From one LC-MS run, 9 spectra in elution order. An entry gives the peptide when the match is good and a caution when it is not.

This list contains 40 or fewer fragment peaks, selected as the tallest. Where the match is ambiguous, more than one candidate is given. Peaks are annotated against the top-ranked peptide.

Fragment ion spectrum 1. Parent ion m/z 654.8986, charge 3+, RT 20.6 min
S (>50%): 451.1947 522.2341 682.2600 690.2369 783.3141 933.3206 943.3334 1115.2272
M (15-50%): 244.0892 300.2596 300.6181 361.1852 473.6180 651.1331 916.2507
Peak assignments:
522.23,y5
783.31,y7
943.33,y8
451.19,y4
682.26,y6
690.24,b6
933.32,b9
Best candidate: PNC(cam)SC(cam)AAGDSC(cam)TC(cam)AGSC(cam)K (90%)
Error: -2.8 ppm
Intensity explained: 63%
Source protein: Metallothionein-2 (MT2A, P02795)
Organism: Homo sapiens

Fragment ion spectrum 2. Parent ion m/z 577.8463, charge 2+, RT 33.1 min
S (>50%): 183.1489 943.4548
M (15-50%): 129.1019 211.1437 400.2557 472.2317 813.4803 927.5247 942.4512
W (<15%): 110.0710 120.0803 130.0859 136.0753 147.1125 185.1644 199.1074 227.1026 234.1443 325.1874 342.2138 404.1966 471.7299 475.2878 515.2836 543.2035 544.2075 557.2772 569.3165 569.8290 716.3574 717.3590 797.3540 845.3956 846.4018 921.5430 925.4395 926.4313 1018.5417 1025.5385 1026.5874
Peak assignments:
129.10,y1-H2O
927.52,y9
813.48,y8
400.26,y4-H2O
211.14,b2-NH3
147.11,y1
1026.59,y10
234.14,y2
130.09,y1-NH3
342.21,b3
325.19,b3-NH3
475.29,y5
921.54,b9
Best candidate: KVNPIQGLASK (99%)
Error: -3.3 ppm
Intensity explained: 27%
Source protein: Cytochrome c oxidase subunit 4 isoform 1, mitochondrial (COX4I1, P13073)
Organism: Homo sapiens

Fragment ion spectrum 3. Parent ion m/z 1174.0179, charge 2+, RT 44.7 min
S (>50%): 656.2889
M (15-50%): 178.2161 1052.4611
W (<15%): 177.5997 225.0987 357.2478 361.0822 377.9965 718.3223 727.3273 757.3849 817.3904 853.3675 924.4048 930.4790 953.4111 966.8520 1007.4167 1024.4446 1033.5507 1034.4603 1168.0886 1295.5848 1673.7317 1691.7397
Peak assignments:
656.29,y6
1052.46,b11
1691.74,b18
953.41,y9
853.37,b8
1295.58,y13
924.40,b9
727.33,y7
1034.46,b11-H2O
1673.73,b18-H2O
225.10,b2
Best candidate: SHVEDGDIAGAPASSPEAPPAEQD (90%)
Error: -1.5 ppm
Intensity explained: 65%
Source protein: Ribosome-binding protein 1 (RRBP1, Q9P2E9)
Organism: Homo sapiens

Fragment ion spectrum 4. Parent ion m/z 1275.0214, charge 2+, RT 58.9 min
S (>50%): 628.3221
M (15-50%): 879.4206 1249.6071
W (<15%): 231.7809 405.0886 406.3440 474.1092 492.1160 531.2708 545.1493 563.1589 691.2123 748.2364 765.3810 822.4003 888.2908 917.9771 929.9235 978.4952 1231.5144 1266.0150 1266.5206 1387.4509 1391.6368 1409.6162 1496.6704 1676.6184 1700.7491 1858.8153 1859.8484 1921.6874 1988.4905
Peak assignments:
628.32,y5
1249.61,y12
879.42,y8
545.15,b5-H2O
1496.67,y14
1266.52,precursor-NH3 2+
929.92,y18 2+
1858.82,y18
748.24,b7
1700.75,y16
474.11,b4-H2O
531.27,y4
888.29,b9-H2O
563.16,b5
1266.02,precursor-H2O 2+
1391.64,y13-H2O
765.38,y6
691.21,b6
978.50,y9
1409.62,y13
492.12,b4
405.09,b3
822.40,y7
Best candidate: C(pyrocam)TC(cam)SAQGTGFSC(cam)PSSVGGHPPQMR (75%) or another sequence or form (25%)

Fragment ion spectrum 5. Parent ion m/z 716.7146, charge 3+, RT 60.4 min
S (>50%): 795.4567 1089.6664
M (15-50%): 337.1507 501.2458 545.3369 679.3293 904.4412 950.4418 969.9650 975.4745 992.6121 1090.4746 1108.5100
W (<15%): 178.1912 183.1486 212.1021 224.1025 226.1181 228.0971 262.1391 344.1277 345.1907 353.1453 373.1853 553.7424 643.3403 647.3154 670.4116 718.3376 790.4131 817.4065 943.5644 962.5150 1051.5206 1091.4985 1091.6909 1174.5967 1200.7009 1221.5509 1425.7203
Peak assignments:
1089.67,y10
795.46,y15 2+
501.25,int(PGAFQ)
992.61,y9
545.34,y10 2+
226.12,int(PGA)
1200.70,y11-NH3
373.19,int(FQP)
262.14,y2
670.41,y6
228.10,b3-H2O
Best candidate: STGPSEPGAFQPPPKPVIVDK (90%)
Error: -2.0 ppm
Intensity explained: 41%
Source protein: Large ribosomal subunit protein bL19m (MRPL19, P49406)
Organism: Homo sapiens

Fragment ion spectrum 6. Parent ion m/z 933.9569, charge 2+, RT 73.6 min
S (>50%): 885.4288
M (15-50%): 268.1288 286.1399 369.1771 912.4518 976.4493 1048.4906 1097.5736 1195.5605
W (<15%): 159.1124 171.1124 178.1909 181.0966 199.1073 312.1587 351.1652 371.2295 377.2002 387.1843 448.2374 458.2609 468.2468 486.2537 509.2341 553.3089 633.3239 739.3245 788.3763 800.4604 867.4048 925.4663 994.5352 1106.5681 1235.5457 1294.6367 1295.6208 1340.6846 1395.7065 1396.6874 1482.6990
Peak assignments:
885.43,y9
1195.56,y11
1048.49,y10
286.14,int(PTS)
268.13,int(PTS-H2O)
199.11,int(PT)
387.18,int(PTST)
448.24,y4
171.11,int(VA)
159.11,a2
1294.64,y12
1482.70,y14
633.32,int(PTSTVF)
788.38,y8
181.10,int(PT-H2O)
377.20,y3
486.25,int(PTSTV)
509.23,int(PSD(-h2o)GVA)
867.40,y9-H2O
Best candidate: SVPTSTVFYPSD(-h2o)GVATEK (65%) or SVPTSTVFYPS(-h2o)DGVATEK (25%)
Source protein: Transketolase (TKT, P29401)
Organism: Homo sapiens

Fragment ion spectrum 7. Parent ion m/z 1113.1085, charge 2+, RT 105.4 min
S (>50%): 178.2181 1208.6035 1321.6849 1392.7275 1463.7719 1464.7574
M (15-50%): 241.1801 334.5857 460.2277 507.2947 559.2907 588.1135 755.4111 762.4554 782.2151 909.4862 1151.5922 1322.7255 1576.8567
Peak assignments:
1208.60,y16
1463.77,y19
1392.73,y18
1321.68,y17
909.49,y11
1576.86,y20
762.46,b9
559.29,y7
1151.59,y15
507.29,b6
460.23,y6
755.41,y9
Best candidate: VVGPGPAAIAALGGGGAGPPVVGGGGGR (90%)
Error: -2.3 ppm
Intensity explained: 64%
Source protein: Oxysterol-binding protein 1 (OSBP, P22059)
Organism: Homo sapiens

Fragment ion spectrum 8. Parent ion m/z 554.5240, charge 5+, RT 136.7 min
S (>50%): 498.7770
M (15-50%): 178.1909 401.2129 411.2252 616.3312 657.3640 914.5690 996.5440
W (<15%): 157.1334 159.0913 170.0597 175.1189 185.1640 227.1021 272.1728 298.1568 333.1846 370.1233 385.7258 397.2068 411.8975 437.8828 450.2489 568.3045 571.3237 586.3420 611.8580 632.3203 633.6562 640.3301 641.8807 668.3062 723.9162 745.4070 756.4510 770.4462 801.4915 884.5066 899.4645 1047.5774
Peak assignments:
498.78,y8 2+
996.54,y8
914.57,b8
657.36,y5
401.21,y3
157.13,a2
770.45,y6
611.86,y10 2+
227.10,int(PE)
723.92,b12 2+
640.33,y5-NH3
801.49,b7
175.12,y1
385.73,y6 2+
450.25,y7 2+
Best candidate: AIKFLEVIKPFC(cam)VILPEIQKPER selected as M+1 (90%)
Intensity explained: 48%
Source protein: Protein transport protein Sec61 subunit alpha isoform 1 (SEC61A1, P61619)
Organism: Homo sapiens

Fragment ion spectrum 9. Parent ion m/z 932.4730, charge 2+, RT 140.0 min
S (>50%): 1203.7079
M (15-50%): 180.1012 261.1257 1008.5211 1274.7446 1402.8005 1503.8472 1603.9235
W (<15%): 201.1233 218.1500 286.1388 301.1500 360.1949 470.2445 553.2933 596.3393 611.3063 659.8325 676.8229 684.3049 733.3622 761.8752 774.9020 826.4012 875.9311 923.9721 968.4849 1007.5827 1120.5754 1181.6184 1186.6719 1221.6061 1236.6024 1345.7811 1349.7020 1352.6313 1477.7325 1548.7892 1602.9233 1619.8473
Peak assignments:
1477.73,b13
Best candidate: LGVEM(ox)GKVQVYQEPNR selected as M+1 (45%) or LPRASPMGSPHRASPM(ox)R (20%) or another sequence or form (35%)

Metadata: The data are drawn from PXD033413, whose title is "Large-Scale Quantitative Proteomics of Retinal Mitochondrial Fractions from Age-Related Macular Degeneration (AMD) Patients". Source organism: Homo sapiens. The proteins had been digested by trypsin. Recorded on Orbitrap Fusion Lumos.